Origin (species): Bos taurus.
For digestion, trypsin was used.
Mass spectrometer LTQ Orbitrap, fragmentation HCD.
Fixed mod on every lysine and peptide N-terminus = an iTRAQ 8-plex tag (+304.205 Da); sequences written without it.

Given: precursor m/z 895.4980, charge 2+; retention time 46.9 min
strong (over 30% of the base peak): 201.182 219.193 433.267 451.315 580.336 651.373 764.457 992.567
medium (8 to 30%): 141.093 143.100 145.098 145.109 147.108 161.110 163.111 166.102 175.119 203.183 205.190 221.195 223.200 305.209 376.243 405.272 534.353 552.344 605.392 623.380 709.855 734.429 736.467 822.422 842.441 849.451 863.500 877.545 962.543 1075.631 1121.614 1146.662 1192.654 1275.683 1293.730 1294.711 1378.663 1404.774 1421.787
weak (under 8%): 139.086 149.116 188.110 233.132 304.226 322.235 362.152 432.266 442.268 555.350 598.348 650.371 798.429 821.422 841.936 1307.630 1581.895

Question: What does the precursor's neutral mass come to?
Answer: (m/z − 1.00728) × 2 = 1788.981 Da.

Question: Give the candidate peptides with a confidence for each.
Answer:
* QFAILDEAM(+15.99)K (99%)

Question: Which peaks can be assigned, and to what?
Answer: y1 = 451.32 | y2 = 598.35 | y4 = 798.43 | b1 = 433.27 | b2 = 580.34 | b3 = 651.37 | b4 = 764.46 | b5 = 877.55 | b6 = 992.57 | b7 = 1121.61 | b8 = 1192.65 | y2-CH4SO = 534.35 | y3-CH4SO = 605.39 | y4-CH4SO = 734.43 | y5-CH4SO = 849.45 | y6-CH4SO = 962.54 | y7-CH4SO = 1075.63 | y8-CH4SO = 1146.66 | y9-CH4SO = 1293.73 | b9-CH4SO = 1275.68 | a1 = 405.27 | a2 = 552.34 | a3 = 623.38 | a4 = 736.47 | parent-CH4SO^2 = 863.50 | intact tag = 305.21